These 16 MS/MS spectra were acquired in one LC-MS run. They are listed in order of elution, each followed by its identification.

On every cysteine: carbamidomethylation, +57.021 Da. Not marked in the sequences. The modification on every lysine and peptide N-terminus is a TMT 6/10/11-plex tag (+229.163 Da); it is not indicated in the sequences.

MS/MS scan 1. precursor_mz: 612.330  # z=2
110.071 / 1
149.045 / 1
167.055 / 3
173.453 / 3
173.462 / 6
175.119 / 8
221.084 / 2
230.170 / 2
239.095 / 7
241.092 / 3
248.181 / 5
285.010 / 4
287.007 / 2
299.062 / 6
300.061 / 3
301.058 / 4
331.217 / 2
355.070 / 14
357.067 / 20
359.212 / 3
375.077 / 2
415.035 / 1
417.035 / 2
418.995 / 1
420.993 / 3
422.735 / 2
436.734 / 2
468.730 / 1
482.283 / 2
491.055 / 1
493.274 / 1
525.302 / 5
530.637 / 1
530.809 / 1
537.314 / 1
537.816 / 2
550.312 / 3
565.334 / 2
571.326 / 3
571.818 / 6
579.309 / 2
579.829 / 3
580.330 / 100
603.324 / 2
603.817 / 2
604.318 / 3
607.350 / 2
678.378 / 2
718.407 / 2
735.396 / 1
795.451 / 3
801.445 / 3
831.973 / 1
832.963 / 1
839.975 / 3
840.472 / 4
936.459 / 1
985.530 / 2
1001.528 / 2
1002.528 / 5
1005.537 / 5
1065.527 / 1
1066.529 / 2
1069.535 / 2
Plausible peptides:
1. EM[+15.9949]HVGHLR, 90%
Monoisotopic mass: 1222.6444 Da
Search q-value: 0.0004
Species: Homo sapiens
Measured neutral mass: 1222.645 Da
Fragment assignments:
110.071	H immonium
175.119	y1
230.170	intact tag
331.217	a1
359.212	b1
468.730	b6 2+
482.283	y4
579.309	b3-CH4SO
580.330	precursor-CH4SO 2+
603.324	precursor-H2O 2+
603.817	precursor-NH3 2+
678.378	b4-CH4SO
718.407	y6
735.396	b5-CH4SO
801.445	y7-CH4SO
936.459	b6

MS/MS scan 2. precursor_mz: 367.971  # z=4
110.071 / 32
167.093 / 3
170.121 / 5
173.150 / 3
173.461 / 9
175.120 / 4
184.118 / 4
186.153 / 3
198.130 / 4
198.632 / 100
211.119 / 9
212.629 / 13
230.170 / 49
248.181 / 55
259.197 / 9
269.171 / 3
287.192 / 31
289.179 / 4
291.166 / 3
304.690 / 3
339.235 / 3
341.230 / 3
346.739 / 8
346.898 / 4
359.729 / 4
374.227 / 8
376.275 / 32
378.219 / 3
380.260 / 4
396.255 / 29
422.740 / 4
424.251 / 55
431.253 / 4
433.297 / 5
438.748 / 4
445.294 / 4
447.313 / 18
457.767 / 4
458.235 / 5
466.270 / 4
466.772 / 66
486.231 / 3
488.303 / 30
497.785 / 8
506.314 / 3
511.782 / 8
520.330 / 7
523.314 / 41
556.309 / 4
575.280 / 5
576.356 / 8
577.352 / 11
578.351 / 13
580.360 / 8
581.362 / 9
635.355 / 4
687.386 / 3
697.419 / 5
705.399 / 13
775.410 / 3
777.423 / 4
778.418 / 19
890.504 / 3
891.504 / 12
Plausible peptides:
1. GHIAREEAK, 99%
Monoisotopic mass: 1467.8564 Da
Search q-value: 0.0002
Species: Homo sapiens
Measured neutral mass: 1467.855 Da
Fragment assignments:
110.071	H immonium
212.629	b2 2+
230.170	intact tag
259.197	a1
269.171	b3 2+
287.192	b1
304.690	b4 2+
341.230	int. IAR
374.227	b5-NH3 2+
376.275	y1
396.255	a2
422.740	y5-NH3 2+
424.251	b2
431.253	y5 2+
438.748	b6-NH3 2+
447.313	y2
457.767	y6-H2O 2+
466.772	y6 2+
486.231	int. AREE
511.782	b7 2+
523.314	y7 2+
576.356	y3
687.386	y4-H2O
705.399	y4

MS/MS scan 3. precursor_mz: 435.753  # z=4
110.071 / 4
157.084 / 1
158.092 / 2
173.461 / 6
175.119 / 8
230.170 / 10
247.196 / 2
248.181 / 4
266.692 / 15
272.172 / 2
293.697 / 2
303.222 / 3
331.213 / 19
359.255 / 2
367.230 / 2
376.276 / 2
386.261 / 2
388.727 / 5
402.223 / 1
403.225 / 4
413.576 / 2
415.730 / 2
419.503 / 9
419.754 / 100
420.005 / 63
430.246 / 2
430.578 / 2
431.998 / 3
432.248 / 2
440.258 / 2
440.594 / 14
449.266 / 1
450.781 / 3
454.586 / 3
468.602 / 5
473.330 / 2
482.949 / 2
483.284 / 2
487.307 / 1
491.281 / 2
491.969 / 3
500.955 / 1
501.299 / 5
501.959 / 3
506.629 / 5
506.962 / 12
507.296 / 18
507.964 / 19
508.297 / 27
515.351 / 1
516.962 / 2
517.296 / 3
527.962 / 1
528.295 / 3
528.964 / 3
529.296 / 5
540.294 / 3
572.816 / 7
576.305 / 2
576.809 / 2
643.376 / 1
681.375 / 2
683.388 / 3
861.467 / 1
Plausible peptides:
1. TM[+15.9949]KEDEKR, 90%
Monoisotopic mass: 1738.9856 Da
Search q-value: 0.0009
Species: Homo sapiens
Measured neutral mass: 1738.983 Da
Fragment assignments:
158.092	y1-NH3
175.119	y1
230.170	intact tag
266.692	y2 2+
303.222	a1
388.727	y4 2+
419.754	precursor-CH4SO 4+
420.005	precursor-CH4SO 4+ iso1
515.351	y2-NH3
540.294	b5 2+

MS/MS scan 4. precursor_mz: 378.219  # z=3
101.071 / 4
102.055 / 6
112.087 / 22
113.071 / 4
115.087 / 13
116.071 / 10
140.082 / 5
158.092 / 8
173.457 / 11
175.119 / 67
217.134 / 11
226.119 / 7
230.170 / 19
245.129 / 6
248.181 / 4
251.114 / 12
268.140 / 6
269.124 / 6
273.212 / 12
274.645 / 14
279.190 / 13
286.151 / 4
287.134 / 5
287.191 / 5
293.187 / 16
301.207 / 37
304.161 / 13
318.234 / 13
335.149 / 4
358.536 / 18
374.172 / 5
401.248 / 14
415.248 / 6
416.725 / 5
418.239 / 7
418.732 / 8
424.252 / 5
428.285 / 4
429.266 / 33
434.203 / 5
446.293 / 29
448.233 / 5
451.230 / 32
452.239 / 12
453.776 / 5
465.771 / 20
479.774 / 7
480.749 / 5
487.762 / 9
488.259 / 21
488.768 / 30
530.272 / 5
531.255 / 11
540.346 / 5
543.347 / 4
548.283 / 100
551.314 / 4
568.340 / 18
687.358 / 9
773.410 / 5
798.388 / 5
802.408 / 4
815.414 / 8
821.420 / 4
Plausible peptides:
1. AQRPFER, 99%
Monoisotopic mass: 1131.6352 Da
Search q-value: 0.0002
Species: Homo sapiens
Measured neutral mass: 1131.635 Da
Fragment assignments:
101.071	Q immonium
102.055	E immonium
112.087	R-NH3 immonium
158.092	y1-NH3
175.119	y1
217.134	int. PF-CO
226.119	y3 2+
230.170	intact tag
245.129	int. PF
273.212	a1
274.645	y4 2+
286.151	y2-H2O
287.134	y2-NH3
293.187	b3 2+
301.207	b1
304.161	y2
374.172	int. PFE
415.248	b5 2+
416.725	y6 2+
429.266	b2
434.203	y3-NH3
451.230	y3
479.774	b6 2+
530.272	y4-H2O
531.255	y4-NH3
548.283	y4
568.340	b3-NH3
687.358	y5-NH3
815.414	y6-NH3

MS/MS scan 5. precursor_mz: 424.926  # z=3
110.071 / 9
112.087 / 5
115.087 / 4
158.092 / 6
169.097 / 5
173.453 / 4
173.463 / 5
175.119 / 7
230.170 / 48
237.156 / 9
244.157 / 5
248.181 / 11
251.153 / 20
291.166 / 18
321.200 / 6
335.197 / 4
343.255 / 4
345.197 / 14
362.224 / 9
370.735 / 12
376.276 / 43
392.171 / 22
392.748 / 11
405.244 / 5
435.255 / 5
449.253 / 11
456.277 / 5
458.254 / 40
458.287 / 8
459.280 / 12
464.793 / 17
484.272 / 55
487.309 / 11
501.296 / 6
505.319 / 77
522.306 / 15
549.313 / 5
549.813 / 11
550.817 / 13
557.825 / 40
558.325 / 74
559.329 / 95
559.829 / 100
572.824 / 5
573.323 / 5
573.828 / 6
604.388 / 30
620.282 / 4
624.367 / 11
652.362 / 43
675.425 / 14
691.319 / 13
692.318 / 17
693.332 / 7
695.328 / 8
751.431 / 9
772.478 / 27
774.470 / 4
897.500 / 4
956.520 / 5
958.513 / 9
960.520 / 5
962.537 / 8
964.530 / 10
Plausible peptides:
1. DRPAVEK, 99%
Monoisotopic mass: 1271.7603 Da
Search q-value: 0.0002
Species: Homo sapiens
Measured neutral mass: 1271.756 Da
Fragment assignments:
112.087	R-NH3 immonium
230.170	intact tag
244.157	y2-H2O 2+
251.153	b2 2+
291.166	b3-NH3 2+
335.197	b4 2+
345.197	b1
376.276	y1
449.253	b6 2+
456.277	y6-NH3 2+
464.793	y6 2+
484.272	b2-NH3
487.309	y2-H2O
501.296	b2
505.319	y2
604.388	y3
652.362	b4-NH3
675.425	y4
751.431	b5-NH3
772.478	y5
897.500	b6

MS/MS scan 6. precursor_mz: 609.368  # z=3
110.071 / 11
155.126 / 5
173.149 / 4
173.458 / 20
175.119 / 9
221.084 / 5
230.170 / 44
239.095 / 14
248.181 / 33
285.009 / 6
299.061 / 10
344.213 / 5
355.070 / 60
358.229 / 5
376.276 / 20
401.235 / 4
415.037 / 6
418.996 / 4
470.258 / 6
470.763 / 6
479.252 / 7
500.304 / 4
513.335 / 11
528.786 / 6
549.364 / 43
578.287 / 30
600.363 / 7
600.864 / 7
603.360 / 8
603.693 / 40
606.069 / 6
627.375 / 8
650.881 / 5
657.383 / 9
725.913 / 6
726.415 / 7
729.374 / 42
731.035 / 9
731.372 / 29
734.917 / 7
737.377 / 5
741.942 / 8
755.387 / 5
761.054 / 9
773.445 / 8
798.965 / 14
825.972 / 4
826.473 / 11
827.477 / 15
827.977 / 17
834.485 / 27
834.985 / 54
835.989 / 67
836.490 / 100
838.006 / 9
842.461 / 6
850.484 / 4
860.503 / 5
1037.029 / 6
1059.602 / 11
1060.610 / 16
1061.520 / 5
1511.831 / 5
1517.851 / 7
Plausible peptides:
1. NGVNDIKNHK, 99%
Monoisotopic mass: 1825.0779 Da
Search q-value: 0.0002
Species: Homo sapiens
Measured neutral mass: 1825.082 Da
Fragment assignments:
110.071	H immonium
230.170	intact tag
344.213	b1
376.276	y1
401.235	b2
500.304	b3
513.335	y2
549.364	y5 2+
600.363	b7 2+
600.864	b7 2+ iso1
603.360	precursor-H2O 3+
603.693	precursor-NH3 3+
627.375	y3
657.383	b8 2+
725.913	b9 2+
726.415	b9 2+ iso1
729.374	b5
741.942	y9 2+
842.461	b6

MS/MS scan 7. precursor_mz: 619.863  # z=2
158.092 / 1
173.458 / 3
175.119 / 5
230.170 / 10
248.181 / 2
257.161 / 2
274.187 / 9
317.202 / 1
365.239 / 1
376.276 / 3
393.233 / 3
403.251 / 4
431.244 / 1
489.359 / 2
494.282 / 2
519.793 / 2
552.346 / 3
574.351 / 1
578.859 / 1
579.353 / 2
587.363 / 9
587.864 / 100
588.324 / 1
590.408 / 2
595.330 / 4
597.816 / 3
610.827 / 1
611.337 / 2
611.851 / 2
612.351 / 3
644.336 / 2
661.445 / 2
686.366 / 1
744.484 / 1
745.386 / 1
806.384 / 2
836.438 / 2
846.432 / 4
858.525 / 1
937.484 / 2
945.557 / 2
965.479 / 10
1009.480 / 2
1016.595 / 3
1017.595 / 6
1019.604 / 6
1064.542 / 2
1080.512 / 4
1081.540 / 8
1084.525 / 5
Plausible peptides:
1. SNM[+15.9949]ATLK, 90%
Monoisotopic mass: 1237.7106 Da
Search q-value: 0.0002
Species: Homo sapiens
Measured neutral mass: 1237.711 Da
Fragment assignments:
230.170	intact tag
317.202	b1
376.276	y1
403.251	a2
431.244	b2
489.359	y2
587.864	precursor-CH4SO 2+
590.408	y3
661.445	y4
686.366	b5-CH4SO
744.484	y5-CH4SO
858.525	y6-CH4SO
Likely interfering peptide: YTTPSGEVR, charge 2, m/z 619.83; its peaks: y1 175.119, y2 274.187, b2 494.282, b3 595.330, y6 644.336, y7 745.386, b6 836.438, y8 846.432, b7 965.479, b8 1064.542

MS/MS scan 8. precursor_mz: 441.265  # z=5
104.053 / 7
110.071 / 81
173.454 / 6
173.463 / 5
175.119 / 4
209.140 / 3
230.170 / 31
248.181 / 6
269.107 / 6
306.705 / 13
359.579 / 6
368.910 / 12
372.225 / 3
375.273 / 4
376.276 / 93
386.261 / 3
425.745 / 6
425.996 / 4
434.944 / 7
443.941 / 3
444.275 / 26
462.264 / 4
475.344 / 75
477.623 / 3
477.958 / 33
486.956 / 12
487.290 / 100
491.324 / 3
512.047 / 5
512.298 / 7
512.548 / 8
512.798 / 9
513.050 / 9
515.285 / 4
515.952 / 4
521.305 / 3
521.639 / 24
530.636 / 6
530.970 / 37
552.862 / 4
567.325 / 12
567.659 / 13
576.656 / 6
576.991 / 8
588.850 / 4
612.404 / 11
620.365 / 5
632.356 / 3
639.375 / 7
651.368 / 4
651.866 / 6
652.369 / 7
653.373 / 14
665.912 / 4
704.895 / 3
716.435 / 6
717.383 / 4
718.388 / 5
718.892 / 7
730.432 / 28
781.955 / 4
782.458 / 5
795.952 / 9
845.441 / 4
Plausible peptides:
1. KCKPEEMHVK, 99%
Monoisotopic mass: 2201.2836 Da
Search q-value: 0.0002
Species: Homo sapiens
Measured neutral mass: 2201.289 Da
Fragment assignments:
104.053	M immonium
110.071	H immonium
230.170	intact tag
269.107	int. MH
306.705	y3 2+
368.910	b3 3+
372.225	y4 2+
376.276	y1
444.275	b5 3+
475.344	y2
487.290	b6 3+
530.970	b7 3+
552.862	b3 2+
576.656	b8 3+
576.991	b8 3+ iso1
612.404	y3
665.912	b5 2+
730.432	b6 2+
795.952	b7 2+

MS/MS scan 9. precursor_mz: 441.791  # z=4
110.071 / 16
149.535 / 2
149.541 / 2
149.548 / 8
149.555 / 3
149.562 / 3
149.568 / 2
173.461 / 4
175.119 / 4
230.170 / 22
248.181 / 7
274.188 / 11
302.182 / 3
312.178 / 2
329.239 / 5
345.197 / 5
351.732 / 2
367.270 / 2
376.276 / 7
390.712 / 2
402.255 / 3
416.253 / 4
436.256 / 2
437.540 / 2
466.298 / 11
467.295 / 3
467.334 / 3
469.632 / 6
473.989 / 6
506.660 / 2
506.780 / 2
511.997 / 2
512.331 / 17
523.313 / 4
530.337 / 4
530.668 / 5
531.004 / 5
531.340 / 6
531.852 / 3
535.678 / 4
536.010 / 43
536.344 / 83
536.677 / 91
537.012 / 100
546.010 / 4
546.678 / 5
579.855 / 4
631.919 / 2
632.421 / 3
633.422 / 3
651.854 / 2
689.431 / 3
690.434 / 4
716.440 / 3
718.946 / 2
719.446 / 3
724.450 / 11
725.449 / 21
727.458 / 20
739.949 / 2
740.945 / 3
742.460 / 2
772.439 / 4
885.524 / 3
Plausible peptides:
1. DKESLKK, 90%
Monoisotopic mass: 1763.1328 Da
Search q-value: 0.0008
Species: Homo sapiens
Measured neutral mass: 1763.135 Da
Fragment assignments:
230.170	intact tag
345.197	b1
351.732	b2 2+
367.270	y2 2+
376.276	y1
416.253	b3 2+
437.540	precursor-NH3 4+
467.334	y4 2+
473.989	y6 3+
531.852	y5 2+

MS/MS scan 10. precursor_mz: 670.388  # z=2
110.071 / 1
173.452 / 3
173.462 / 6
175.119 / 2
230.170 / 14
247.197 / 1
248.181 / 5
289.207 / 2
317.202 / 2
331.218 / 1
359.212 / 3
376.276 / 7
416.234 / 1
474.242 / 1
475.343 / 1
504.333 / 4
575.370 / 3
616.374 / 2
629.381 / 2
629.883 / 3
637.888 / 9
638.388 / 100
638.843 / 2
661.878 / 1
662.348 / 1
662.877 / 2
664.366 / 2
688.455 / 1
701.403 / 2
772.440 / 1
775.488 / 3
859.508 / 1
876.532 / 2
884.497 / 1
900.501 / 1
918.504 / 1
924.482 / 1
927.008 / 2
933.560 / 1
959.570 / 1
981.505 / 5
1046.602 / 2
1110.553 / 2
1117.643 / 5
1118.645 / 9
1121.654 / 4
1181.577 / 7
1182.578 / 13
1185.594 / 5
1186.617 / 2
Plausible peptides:
1. SM[+15.9949]TSLAQK, 90%
Monoisotopic mass: 1338.7583 Da
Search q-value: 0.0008
Species: Homo sapiens
Measured neutral mass: 1338.761 Da
Fragment assignments:
230.170	intact tag
289.207	a1
317.202	b1
376.276	y1
504.333	y2
575.370	y3
638.388	precursor-CH4SO 2+
661.878	precursor-NH3 2+
688.455	y4
701.403	b5-CH4SO
772.440	b6-CH4SO
775.488	y5
859.508	y6-NH3
876.532	y6
900.501	b7-CH4SO
959.570	y7-CH4SO

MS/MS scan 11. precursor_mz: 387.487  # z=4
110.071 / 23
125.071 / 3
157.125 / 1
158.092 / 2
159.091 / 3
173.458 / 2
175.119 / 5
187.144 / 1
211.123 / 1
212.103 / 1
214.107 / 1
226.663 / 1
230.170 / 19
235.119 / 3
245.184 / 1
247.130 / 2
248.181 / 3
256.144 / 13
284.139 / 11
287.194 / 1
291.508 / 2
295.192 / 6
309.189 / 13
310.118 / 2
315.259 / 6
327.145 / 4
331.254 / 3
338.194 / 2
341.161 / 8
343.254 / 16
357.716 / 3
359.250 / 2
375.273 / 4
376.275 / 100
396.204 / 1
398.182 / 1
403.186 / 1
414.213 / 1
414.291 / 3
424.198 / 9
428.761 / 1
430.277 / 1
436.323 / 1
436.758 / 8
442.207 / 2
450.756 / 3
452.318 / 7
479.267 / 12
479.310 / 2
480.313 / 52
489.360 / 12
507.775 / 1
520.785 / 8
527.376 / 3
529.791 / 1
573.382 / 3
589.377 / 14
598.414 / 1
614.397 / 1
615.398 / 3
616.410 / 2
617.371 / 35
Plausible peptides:
1. IHHPWGTIK, 99%
Monoisotopic mass: 1545.9186 Da
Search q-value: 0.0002
Species: Homo sapiens
Measured neutral mass: 1545.919 Da
Fragment assignments:
110.071	H immonium
159.091	W immonium
230.170	intact tag
235.119	int. HP
245.184	y2 2+
256.144	int. PW-CO
284.139	int. PW
287.194	y3-NH3 2+
309.189	b3 2+
315.259	a1
341.161	int. PWG
343.254	b1
357.716	b4 2+
359.250	y1-NH3
376.275	y1
442.207	int. PWGT
450.756	b5 2+
452.318	a2
479.267	b6 2+
480.313	b2
489.360	y2
520.785	b7-H2O 2+
529.791	b7 2+
573.382	y3-NH3
589.377	a3
617.371	b3

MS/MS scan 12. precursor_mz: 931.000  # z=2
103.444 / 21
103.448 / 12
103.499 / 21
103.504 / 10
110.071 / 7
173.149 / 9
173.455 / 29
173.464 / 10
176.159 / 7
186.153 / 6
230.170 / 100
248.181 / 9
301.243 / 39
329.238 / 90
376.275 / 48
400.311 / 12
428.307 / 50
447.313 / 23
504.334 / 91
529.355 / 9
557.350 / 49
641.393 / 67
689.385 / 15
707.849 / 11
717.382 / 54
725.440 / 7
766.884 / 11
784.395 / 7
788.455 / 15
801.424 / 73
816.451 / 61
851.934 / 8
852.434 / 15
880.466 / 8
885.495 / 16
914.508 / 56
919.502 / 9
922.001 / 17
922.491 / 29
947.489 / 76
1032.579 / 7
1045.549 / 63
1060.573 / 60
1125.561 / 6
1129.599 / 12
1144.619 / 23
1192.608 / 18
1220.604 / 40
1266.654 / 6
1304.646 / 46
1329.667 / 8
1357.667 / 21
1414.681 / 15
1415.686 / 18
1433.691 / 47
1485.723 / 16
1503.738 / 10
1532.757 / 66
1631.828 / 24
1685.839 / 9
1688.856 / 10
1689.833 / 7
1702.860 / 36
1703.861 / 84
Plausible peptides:
1. VVECVMLCHGAK, 99%
Monoisotopic mass: 1859.9826 Da
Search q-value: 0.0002
Species: Homo sapiens
Measured neutral mass: 1859.985 Da
Fragment assignments:
110.071	H immonium
230.170	intact tag
301.243	a1
329.238	b1
376.275	y1
400.311	a2
428.307	b2
447.313	y2
504.334	y3
529.355	a3
557.350	b3
641.393	y4
689.385	a4
707.849	b10 2+
717.382	b4
766.884	y11 2+
784.395	y5-NH3
788.455	a5
801.424	y5
816.451	b5
914.508	y6
922.001	precursor-H2O 2+
922.491	precursor-NH3 2+
947.489	b6
1032.579	a7
1045.549	y7
1060.573	b7
1144.619	y8
1192.608	a8
1220.604	b8
1304.646	y9
1329.667	a9
1357.667	b9
1414.681	b10
1415.686	y10-H2O
1433.691	y10
1485.723	b11
1532.757	y11

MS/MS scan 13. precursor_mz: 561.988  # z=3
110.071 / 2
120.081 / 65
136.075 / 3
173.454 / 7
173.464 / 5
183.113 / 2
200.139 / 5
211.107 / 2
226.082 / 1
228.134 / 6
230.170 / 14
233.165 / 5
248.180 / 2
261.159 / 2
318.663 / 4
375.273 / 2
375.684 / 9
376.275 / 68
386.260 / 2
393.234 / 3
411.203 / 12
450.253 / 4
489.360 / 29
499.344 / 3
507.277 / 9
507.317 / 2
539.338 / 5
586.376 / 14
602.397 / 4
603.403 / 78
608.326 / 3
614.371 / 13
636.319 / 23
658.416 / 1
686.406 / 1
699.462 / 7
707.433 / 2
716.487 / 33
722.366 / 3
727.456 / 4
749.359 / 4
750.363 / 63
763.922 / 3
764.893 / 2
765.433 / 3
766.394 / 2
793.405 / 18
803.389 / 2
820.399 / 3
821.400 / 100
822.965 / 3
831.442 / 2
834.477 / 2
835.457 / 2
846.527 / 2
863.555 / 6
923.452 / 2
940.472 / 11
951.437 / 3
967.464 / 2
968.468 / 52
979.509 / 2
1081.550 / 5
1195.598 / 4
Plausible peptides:
1. YGGENAFINIK, 99%
Monoisotopic mass: 1682.9398 Da
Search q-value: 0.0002
Species: Homo sapiens
Measured neutral mass: 1682.942 Da
Fragment assignments:
120.081	F immonium
136.075	Y immonium
200.139	int. IN-CO
228.134	int. IN
230.170	intact tag
233.165	int. FI-CO
261.159	int. FI
376.275	y1
393.234	b1
450.253	b2
489.360	y2
507.277	b3
586.376	y3-NH3
603.403	y3
608.326	a4
636.319	b4
699.462	y4-NH3
716.487	y4
722.366	a5
750.363	b5
793.405	a6
803.389	b6-H2O
821.400	b6
846.527	y5-NH3
863.555	y5
940.472	a7
951.437	b7-NH3
968.468	b7
1081.550	b8
1195.598	b9

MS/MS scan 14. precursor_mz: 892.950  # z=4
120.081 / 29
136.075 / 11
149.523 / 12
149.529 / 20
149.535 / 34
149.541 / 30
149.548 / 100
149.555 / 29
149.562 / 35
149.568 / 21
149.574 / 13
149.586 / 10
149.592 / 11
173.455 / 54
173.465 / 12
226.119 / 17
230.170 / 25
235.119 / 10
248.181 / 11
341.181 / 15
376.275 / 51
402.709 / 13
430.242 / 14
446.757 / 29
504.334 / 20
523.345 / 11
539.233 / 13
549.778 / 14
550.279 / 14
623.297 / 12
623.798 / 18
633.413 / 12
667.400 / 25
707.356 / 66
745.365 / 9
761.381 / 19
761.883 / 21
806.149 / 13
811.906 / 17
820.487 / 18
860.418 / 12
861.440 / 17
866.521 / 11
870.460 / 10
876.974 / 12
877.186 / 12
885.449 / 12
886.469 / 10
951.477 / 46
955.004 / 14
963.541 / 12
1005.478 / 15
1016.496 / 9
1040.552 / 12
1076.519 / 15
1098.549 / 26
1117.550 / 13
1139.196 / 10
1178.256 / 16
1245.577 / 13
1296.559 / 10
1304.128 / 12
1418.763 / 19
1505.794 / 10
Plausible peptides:
1. SNFEPFFM[+15.9949]MIATPAPHSPWTAAPQYQK, 98%
Monoisotopic mass: 3567.7725 Da
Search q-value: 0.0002
Species: Homo sapiens
Measured neutral mass: 3567.771 Da
Fragment assignments:
120.081	F immonium
136.075	Y immonium
230.170	intact tag
341.181	int. ATPA
376.275	y1
446.757	y5 2+
504.334	y2
539.233	int. PFFM[+15.9949]
667.400	y3
707.356	b4
861.440	y13-H2O 2+
870.460	y13 2+
951.477	b6
963.541	y6
1040.552	y17 2+
1098.549	b7
1245.577	b8
1418.763	y10
1505.794	y11

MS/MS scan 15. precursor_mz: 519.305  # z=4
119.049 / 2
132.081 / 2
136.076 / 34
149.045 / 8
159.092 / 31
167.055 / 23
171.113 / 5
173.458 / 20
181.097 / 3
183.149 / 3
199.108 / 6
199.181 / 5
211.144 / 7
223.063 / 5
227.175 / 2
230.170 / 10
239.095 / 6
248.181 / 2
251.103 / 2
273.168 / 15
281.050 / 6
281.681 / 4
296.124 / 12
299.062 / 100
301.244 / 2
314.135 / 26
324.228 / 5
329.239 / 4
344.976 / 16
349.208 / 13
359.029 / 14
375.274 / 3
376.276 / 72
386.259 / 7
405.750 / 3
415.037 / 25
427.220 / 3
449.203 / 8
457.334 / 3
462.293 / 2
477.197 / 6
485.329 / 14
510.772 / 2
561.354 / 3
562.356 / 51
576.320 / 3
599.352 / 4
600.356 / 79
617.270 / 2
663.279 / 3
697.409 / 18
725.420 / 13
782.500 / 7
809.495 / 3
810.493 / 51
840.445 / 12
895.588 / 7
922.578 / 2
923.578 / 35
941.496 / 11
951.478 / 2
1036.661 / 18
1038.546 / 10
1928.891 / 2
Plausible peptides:
1. VGVDPLIIPTDYWK, 99%
Monoisotopic mass: 2073.1916 Da
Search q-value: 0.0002
Species: Homo sapiens
Measured neutral mass: 2073.191 Da
Fragment assignments:
136.076	Y immonium
159.092	W immonium
171.113	int. PT-CO
181.097	int. PT-H2O
183.149	int. PL-CO
199.108	int. PT
199.181	int. LI-CO
211.144	int. PL
227.175	int. LI
230.170	intact tag
273.168	y2-NH3 2+
281.681	y2 2+
296.124	int. PTD-H2O
301.244	a1
314.135	int. PTD
324.228	int. PLI
329.239	b1
376.276	y1
386.259	b2
427.220	int. IPTD
457.334	a3
477.197	int. PTDY
485.329	b3
510.772	y6-H2O 2+
562.356	y2
576.320	y7 2+
600.356	b4
663.279	int. PTDYW
697.409	b5
725.420	y3
782.500	a6
810.493	b6
840.445	y4
895.588	a7
923.578	b7
941.496	y5
1036.661	b8
1038.546	y6

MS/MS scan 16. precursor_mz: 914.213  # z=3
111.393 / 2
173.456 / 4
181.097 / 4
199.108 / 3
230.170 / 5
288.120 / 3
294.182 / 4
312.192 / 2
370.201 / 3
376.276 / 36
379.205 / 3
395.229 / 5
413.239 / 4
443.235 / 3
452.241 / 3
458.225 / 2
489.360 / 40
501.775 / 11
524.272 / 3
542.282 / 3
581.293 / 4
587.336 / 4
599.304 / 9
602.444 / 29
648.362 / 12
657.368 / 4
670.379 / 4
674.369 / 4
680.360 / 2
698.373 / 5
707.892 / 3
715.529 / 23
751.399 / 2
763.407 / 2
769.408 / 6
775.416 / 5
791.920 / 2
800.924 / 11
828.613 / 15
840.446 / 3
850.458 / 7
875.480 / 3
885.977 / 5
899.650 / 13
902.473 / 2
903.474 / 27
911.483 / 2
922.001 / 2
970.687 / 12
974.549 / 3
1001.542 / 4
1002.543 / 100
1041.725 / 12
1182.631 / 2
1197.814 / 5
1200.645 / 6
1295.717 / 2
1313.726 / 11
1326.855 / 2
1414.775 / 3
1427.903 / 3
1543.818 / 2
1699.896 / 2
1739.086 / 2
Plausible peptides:
1. AASQSTQVPTITEGVAAALLLLK, 99%
Monoisotopic mass: 2739.6152 Da
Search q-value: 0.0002
Species: Homo sapiens
Measured neutral mass: 2739.617 Da
Fragment assignments:
181.097	int. PT-H2O
199.108	int. PT
230.170	intact tag
288.120	int. TEG
294.182	int. PTI-H2O
312.192	int. PTI
376.276	y1
413.239	int. PTIT
489.360	y2
542.282	int. PTITE
587.336	b4
599.304	int. PTITEG
602.444	y3
674.369	b5
715.529	y4
775.416	b6
828.613	y5
875.480	a7
899.650	y6
903.474	b7
970.687	y7
974.549	a8
1002.543	b8
1041.725	y8
1182.631	b10-H2O
1197.814	y10
1200.645	b10
1295.717	b11-H2O
1313.726	b11
1326.855	y11
1414.775	b12
1427.903	y12
1543.818	b13
1699.896	b15
1739.086	y15

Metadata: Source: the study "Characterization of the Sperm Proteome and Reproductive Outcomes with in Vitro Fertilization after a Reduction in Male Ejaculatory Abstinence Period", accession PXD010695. The material is from Homo sapiens. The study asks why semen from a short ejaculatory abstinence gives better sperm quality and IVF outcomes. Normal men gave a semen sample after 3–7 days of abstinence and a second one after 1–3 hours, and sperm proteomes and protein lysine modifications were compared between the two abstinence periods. Sample details: material: sperm from semen; clinical group: normal. Proteins were digested with trypsin. MS instrument: Orbitrap Fusion | fragmentation: HCD.